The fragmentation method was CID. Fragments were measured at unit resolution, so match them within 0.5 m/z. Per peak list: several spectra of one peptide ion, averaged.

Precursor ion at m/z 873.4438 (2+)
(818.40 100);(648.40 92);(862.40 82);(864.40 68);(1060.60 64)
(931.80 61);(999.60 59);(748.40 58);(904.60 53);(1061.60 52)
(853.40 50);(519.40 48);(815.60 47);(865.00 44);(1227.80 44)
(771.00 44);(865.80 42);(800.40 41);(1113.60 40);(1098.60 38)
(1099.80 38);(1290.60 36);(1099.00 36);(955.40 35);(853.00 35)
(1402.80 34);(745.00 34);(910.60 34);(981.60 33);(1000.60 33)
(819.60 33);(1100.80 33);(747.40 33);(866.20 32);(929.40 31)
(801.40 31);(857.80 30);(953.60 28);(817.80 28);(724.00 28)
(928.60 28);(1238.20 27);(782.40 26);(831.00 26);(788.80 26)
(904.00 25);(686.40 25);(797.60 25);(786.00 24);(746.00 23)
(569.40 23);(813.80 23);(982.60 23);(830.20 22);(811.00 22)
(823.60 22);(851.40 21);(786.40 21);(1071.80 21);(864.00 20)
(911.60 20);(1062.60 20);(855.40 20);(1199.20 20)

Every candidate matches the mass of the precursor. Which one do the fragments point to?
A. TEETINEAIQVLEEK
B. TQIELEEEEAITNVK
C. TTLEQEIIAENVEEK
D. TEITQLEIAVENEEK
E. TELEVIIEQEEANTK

Option D.

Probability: 99%
Fragment ions:
ion	m/z
y7	818.40
y5	648.40
parent-H2O²⁺	864.40
y9	1060.60
y8	931.80
b9	999.60
y9 M+1	1061.60
y4	519.40
b7	815.60
b11	1227.80
b10	1098.60
y12	1402.80
b9 M+1	1000.60
y7 M+1	819.60
y6	747.40
b8	928.60
b6	686.40
b7-H2O	797.60